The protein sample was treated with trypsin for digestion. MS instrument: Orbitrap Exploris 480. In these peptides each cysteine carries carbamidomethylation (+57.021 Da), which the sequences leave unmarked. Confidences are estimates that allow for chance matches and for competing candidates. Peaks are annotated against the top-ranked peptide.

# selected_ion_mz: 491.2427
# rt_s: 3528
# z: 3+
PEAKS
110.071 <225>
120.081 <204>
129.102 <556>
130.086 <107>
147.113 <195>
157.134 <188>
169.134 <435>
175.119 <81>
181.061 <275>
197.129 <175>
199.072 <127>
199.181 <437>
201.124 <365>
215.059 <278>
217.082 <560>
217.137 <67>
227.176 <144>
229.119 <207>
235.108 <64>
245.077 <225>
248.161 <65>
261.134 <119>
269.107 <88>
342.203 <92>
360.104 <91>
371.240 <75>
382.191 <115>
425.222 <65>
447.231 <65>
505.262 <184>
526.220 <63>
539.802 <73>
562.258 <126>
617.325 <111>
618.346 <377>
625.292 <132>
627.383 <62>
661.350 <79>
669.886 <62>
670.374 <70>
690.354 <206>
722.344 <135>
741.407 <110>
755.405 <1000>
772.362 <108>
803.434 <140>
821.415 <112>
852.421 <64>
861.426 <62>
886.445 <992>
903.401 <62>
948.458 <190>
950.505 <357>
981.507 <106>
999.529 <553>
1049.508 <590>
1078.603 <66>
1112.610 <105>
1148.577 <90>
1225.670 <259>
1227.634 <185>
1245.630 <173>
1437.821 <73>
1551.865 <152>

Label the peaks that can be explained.
147.11: y1 +K; 248.16: y2 +T; 505.26: y4 +EQ; 618.35: y5 +L; 755.41: y6 +H; 886.45: y7 +M; 999.53: y8 +I; 1112.61: y9 +I; 1227.63: y10 +D; 245.08: b2 +DE; 360.10: b3 +D; 129.10: y1-H2O; 130.09: y1-NH3; 217.08: a2; 342.20: internal-DII; 382.19: internal-IMH; 110.07: imm(H)

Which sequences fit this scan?
DEDIIMHLEQTK
Posterior probability: 0.99
Next best: n/a